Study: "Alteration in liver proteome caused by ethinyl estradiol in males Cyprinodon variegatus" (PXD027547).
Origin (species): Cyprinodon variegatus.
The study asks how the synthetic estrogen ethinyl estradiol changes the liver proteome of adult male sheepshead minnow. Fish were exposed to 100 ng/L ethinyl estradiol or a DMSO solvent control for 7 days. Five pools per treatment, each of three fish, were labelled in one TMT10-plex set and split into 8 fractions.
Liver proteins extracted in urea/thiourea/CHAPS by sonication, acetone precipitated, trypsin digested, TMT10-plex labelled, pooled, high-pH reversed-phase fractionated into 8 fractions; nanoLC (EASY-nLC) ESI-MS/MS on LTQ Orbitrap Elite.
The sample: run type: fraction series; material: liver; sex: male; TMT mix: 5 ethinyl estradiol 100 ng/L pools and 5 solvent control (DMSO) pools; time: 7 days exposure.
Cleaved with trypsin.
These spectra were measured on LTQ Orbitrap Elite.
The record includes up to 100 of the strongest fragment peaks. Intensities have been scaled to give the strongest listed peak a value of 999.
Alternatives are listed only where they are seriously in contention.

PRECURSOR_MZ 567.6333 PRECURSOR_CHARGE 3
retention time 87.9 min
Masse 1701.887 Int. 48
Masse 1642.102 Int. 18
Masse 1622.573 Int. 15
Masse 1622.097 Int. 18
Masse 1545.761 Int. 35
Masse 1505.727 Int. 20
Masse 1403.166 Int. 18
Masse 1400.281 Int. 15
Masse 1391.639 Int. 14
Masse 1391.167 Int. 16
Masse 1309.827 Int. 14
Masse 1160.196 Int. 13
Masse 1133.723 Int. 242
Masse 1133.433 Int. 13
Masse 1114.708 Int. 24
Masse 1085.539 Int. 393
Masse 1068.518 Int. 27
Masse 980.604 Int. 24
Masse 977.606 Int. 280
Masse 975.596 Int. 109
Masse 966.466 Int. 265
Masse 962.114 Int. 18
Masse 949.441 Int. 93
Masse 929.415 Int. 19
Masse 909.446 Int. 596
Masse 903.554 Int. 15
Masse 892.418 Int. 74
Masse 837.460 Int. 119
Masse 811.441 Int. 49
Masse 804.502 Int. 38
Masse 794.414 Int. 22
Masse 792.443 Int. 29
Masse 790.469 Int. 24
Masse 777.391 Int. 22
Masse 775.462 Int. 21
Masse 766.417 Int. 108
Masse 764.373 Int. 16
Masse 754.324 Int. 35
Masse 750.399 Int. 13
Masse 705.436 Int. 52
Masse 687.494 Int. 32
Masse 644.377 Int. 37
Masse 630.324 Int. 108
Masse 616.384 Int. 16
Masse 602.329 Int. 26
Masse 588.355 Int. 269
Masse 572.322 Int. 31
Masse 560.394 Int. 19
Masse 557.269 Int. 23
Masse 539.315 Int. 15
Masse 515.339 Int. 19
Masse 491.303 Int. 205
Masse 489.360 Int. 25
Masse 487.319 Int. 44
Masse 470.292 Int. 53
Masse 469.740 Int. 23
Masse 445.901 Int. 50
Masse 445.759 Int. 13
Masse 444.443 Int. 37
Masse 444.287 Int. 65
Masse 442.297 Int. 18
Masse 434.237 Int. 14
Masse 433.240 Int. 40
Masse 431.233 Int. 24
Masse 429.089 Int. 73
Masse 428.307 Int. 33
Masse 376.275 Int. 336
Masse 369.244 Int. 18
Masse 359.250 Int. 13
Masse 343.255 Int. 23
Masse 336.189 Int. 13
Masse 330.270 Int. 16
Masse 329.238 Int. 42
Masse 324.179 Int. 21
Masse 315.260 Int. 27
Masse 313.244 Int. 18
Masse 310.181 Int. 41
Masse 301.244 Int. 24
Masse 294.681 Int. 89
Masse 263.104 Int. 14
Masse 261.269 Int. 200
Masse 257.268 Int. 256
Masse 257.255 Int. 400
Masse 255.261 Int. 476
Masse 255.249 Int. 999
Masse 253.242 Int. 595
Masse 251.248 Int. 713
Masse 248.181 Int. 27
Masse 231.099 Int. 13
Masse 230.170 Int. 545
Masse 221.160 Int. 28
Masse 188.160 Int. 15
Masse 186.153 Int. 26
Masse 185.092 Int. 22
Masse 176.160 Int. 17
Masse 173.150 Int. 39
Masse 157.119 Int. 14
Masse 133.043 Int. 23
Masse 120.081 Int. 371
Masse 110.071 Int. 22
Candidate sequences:
1. (tmt)-RTC(cam)FDGFPDK(tmt)	99%
Modifications: a TMT 6/10/11-plex tag on the N-terminus, carbamidomethylation on C3 and a TMT 6/10/11-plex tag on K10; Theoretical neutral mass: 1699.8758 Da; Intensity explained: 34%; Cleavages seen: 8 of 9; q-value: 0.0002; Source protein: Alpha-1,4 glucan phosphorylase (A0A3Q2CIL7)
Matched peaks: 909.45 = b5 | 230.17 = whole tag | 120.08 = imm. F | 376.28 = y1 | 588.36 = y3 | 966.47 = b6 | 491.30 = y2 | 630.32 = b3-NH3 | 766.42 = a4 | 949.44 = b6-NH3 | 294.68 = y3 2+ | 892.42 = b5-NH3 | 470.29 = b2-NH3 | 487.32 = b2 | 792.44 = y5 | 133.04 = imm. C(cam) | 557.27 = b7 2+ | 794.41 = b4 | 777.39 = b4-NH3 | 324.18 = b3 2+ | 359.25 = y1-NH3